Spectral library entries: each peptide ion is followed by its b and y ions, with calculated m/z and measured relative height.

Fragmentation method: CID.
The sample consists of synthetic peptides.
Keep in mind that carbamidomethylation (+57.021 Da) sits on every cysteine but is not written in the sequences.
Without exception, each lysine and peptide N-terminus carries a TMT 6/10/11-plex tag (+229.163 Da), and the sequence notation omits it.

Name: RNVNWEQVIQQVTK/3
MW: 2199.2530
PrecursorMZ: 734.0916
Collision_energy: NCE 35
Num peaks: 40
239.165 1 y2(2+)
250.661 1 b2(2+)
300.195 2 b3(2+)
357.216 2 b4(2+)
376.276 29 y1
386.271 2 b1
416.758 1 y5(2+)
450.256 3 b5(2+)
473.300 8 y6(2+)
477.323 67 y2
500.314 3 b2
514.777 24 b6(2+)
522.834 4 y7(2+)
576.392 47 y3
578.807 69 b7(2+)
586.864 3 y8(2+)
599.383 3 b3
628.341 100 b8(2+)
651.385 1 y9(2+)
684.883 84 b9(2+)
704.450 46 y4
713.426 59 b4
748.912 35 b10(2+)
801.446 3 y11(2+)
812.941 99 b11(2+)
832.509 40 y5
850.980 5 y12(2+)
862.476 71 b12(2+)
899.505 4 b5
908.002 1 y13(2+)
913.000 25 b13(2+)
945.593 20 y6
1028.547 7 b6
1044.661 4 y7
1156.606 7 b7
1172.720 4 y8
1255.674 10 b8
1301.763 1 y9
1368.759 11 b9
1496.817 2 b10

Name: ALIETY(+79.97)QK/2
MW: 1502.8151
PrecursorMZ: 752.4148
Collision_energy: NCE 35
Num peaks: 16
301.207 49 b1
376.276 33 y1
414.291 100 b2
489.231 1 y5(2+)
504.334 17 y2
527.375 95 b3
602.315 1 y7(2+)
656.418 87 b4
747.364 2 y3
757.466 6 b5
848.412 73 y4
977.454 4 y5
1000.495 10 b6
1090.538 69 y6
1128.554 23 b7
1203.622 47 y7

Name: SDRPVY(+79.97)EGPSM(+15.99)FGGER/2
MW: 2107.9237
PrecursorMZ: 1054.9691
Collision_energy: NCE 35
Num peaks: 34
317.202 4 b1
361.183 3 y3
418.204 4 y4
432.229 71 b2
565.273 10 y5
588.330 30 b3
685.383 1 b4
712.308 8 y6
772.836 2 b11(2+)
784.451 17 b5
799.340 40 y7
839.358 46 y14(2+)
846.371 3 b12(2+)
874.881 2 b13(2+)
896.393 37 y8
896.872 15 y15(2+)
903.392 2 b14(2+)
953.415 100 y9
967.913 10 b15(2+)
1027.481 14 b6
1082.457 4 y10
1156.524 44 b7
1213.545 7 b8
1325.487 9 y11
1397.630 1 b10
1424.555 5 y12
1521.608 31 y13
1544.665 4 b11
1677.709 45 y14
1691.734 3 b12
1748.755 5 b13
1792.736 3 y15
1805.777 2 b14
1934.819 13 b15

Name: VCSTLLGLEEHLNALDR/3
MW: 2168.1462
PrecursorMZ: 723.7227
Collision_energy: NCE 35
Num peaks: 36
290.146 4 y2
329.239 6 b1
403.230 9 y3
419.730 24 y7(2+)
474.267 16 y4
484.251 10 y8(2+)
489.269 8 b2
548.773 7 y9(2+)
576.301 4 b3
588.310 82 y5
605.315 14 y10(2+)
633.826 32 y11(2+)
677.349 23 b4
690.367 18 y12(2+)
701.394 81 y6
734.887 36 b11(2+)
746.910 5 y13(2+)
790.433 58 b5
791.429 64 b12(2+)
838.453 56 y7
840.949 6 y15(2+)
848.451 31 b13(2+)
883.969 22 b14(2+)
903.517 45 b6
920.965 9 y16(2+)
940.511 8 b15(2+)
960.539 64 b7
967.496 41 y8
998.025 100 b16(2+)
1073.623 20 b8
1096.538 37 y9
1202.665 22 b9
1209.622 5 y10
1266.644 21 y11
1331.708 34 b10
1379.728 4 y12

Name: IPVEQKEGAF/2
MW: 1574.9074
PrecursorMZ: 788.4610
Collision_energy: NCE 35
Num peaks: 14
343.254 33 b1
440.307 1 b2
539.375 2 b3
577.371 4 b6(2+)
617.337 10 y9(2+)
641.892 15 b7(2+)
668.418 6 b4
670.403 5 b8(2+)
705.922 14 b9(2+)
796.477 1 b5
908.504 7 y6
1037.547 5 y7
1136.615 2 y8
1233.668 100 y9

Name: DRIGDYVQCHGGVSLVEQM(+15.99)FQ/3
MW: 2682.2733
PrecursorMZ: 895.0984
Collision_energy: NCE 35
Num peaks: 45
294.145 5 y2
345.197 14 b1
393.719 13 b5(2+)
441.180 3 y3
475.251 2 b6(2+)
501.298 1 b2
524.785 5 b7(2+)
569.239 5 y4
588.814 7 b8(2+)
614.382 2 b3
668.829 6 b9(2+)
671.404 3 b4
674.322 2 y12(2+)
698.281 4 y5
737.359 19 b10(2+)
754.337 3 y13(2+)
765.870 22 b11(2+)
786.431 15 b5
794.380 12 b12(2+)
797.350 100 y6
818.366 5 y14(2+)
843.915 54 b13(2+)
867.901 41 y15(2+)
887.431 16 b14(2+)
910.434 3 y7
943.973 31 b15(2+)
949.494 6 b6
993.507 63 b16(2+)
997.466 10 y8
1006.946 3 y17(2+)
1035.456 5 y18(2+)
1048.562 7 b7
1058.028 54 b17(2+)
1096.534 3 y9
1122.057 41 b18(2+)
1153.556 2 y10
1170.049 10 y20(2+)
1176.621 2 b8
1195.575 34 b19(2+)
1210.577 5 y11
1269.109 20 b20(2+)
1347.636 3 y12
1507.667 1 y13
1635.725 2 y14
1897.857 1 y16

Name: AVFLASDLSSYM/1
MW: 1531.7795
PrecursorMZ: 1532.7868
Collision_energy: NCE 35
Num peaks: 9
547.344 23 b3
660.428 32 b4
731.465 34 b5
818.497 15 b6
933.524 100 b7
1046.608 56 b8
1133.640 48 b9
1220.672 14 b10
1383.736 13 b11

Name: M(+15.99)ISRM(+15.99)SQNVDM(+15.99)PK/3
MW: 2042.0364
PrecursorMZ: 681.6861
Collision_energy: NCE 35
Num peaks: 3
654.834 29 b9(2+)
655.818 43 y9(2+)
712.347 100 b10(2+)